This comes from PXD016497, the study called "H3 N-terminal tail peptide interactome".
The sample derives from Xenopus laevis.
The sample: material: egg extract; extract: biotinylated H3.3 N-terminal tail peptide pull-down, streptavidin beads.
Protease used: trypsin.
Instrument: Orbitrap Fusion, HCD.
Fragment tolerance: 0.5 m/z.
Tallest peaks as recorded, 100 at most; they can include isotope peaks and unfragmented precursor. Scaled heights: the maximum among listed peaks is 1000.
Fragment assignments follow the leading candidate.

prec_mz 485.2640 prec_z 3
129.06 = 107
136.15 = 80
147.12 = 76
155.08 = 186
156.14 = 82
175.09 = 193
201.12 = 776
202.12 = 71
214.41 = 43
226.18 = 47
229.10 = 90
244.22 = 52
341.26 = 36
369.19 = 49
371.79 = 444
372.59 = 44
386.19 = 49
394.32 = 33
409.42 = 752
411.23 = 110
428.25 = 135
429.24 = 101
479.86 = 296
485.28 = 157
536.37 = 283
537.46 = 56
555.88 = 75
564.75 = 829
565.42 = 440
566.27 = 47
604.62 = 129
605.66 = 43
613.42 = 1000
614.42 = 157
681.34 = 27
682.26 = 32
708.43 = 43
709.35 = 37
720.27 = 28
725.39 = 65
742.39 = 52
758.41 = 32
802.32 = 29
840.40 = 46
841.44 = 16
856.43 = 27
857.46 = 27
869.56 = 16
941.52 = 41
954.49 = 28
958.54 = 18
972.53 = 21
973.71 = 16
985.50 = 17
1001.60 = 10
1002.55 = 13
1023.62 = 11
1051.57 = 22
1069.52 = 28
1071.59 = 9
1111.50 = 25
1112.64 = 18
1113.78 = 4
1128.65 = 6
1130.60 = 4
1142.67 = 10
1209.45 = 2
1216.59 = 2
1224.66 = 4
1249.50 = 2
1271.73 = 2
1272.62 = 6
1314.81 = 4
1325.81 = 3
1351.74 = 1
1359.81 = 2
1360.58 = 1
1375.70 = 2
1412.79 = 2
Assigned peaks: 175.09 = y1 +R, 428.25 = y3 +PR, 742.39 = y6 +NTV, 371.79 = y6 2+, 479.86 = y8 2+ +TD, 1071.59 = y9 +L, 536.37 = y9 2+, 564.75 = y10 2+ +G, 613.42 = y11 2+ +P, 409.42 = y11 3+, 229.10 = b2 +DI, 411.23 = y3-NH3, 725.39 = y6-NH3, 840.40 = y7-NH3, 941.52 = y8-NH3, 555.88 = y10-H2O 2+, 201.12 = a2, 604.62 = y11-H2O 2+ or y11-NH3 2+, 841.44 = y7-NH3 iso1
Peptide: DIPGLTDNTVPRR
Assignment confidence: 99%
PTMs: none; Elemental formula: C61H104N20O21; Monoisotopic mass: 1452.7685 Da; Error: +1.2 ppm; Backbone bonds with an ion: 7 of 12; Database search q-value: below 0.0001; Residues whose order the peaks leave open: D1-I2, T6-D7, N8-V10, P11-R12